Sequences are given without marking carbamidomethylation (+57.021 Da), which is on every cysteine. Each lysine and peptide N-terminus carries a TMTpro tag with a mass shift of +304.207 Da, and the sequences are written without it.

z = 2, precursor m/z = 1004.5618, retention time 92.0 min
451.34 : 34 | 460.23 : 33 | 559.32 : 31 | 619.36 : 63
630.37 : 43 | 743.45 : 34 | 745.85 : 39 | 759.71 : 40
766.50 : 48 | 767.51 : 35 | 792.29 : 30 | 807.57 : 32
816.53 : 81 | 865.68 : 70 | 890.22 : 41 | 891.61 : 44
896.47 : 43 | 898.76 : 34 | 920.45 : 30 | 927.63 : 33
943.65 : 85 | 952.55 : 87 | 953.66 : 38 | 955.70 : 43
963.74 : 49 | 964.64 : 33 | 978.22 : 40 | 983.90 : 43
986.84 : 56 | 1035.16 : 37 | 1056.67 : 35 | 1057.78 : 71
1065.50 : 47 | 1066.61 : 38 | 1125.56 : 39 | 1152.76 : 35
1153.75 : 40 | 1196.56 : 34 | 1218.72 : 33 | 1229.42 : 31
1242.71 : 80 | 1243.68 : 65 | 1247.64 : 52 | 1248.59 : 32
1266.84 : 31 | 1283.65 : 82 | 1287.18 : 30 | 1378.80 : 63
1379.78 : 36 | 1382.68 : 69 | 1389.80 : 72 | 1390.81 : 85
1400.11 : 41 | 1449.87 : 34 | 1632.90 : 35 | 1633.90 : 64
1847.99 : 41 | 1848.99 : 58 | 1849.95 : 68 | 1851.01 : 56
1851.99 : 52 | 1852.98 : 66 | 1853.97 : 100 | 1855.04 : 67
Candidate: AGSVFGEISLLAVGGGNR
Chance of being right: 99%
Other candidates: nothing close
Modified residues: only the fixed ones | Theoretical neutral mass: 2007.1074 Da | Error: +0.8 ppm | Backbone bonds with an ion: 10 of 17 | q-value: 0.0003 | Protein: Cyclic nucleotide-gated channel beta-1 (CNGB1, Q14028) | Residues: 1024-1041 | Measured neutral mass: 2007.109 Da
Ions assigned: y5 460.23; y6 559.32; y7 630.37; y8 743.45; y10 943.65; y11 1056.67; y13 1242.71; y14 1389.80; y17 1632.90; b4 619.36; b5 766.50; b7 952.55; b8 1065.50; b9 1152.76; b11 1378.80; b12 1449.87; b7 isotope 953.66; b8 isotope 1066.61; y13 isotope 1243.68; b11 isotope 1379.78

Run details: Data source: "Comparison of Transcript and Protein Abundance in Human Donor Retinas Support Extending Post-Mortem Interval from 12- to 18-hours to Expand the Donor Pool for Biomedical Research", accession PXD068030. The sample derives from Homo sapiens. The digestion used trypsin. Run on Orbitrap Eclipse, fragmented with CID. MS2 resolution: low (0.5 m/z tolerance).